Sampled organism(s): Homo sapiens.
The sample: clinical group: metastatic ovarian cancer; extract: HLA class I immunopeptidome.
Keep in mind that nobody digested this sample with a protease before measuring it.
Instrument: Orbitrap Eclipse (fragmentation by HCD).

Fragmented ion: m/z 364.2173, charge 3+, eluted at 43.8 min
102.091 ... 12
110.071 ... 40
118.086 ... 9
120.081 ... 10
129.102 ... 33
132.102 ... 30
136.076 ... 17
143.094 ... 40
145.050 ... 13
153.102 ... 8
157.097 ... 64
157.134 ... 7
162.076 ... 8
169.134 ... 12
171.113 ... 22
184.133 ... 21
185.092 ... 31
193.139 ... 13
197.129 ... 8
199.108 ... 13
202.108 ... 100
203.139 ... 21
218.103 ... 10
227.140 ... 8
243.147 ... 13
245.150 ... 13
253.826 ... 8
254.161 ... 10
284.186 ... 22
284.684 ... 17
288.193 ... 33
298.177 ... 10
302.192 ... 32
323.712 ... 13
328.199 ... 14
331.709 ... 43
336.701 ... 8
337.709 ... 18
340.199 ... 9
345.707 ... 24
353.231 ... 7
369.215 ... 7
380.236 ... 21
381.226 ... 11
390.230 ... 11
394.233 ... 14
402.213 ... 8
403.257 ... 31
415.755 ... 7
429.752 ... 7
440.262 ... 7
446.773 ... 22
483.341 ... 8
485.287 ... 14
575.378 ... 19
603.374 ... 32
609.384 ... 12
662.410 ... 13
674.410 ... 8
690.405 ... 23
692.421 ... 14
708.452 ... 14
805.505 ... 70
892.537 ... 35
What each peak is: y1 132.10 | y2 203.14 | y3 340.20 | y5 609.38 | y6 708.45 | y7 805.51 | y7²⁺ 403.26 | y8 892.54 | y8²⁺ 446.77 | b2 199.11 | a2 171.11 | int. PVR 353.23 | int. SPVR 440.26 | int. PVRLH 603.37 | int. PVRLHA 674.41 | imm. H 110.07
Candidates:
#1 TPSPVRLHAL (confident, 99%)
Modified residues: none | Chemical formula: C49H83N15O13 | Monoisotopic mass: 1089.6295 Da | Precursor mass error: +0.5 ppm | Matched intensity: 30% | Cleavages seen: 7 of 9 | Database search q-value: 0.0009 | Observed mass: 1089.630 Da | Order taken from the database: T1-P2, R6-L7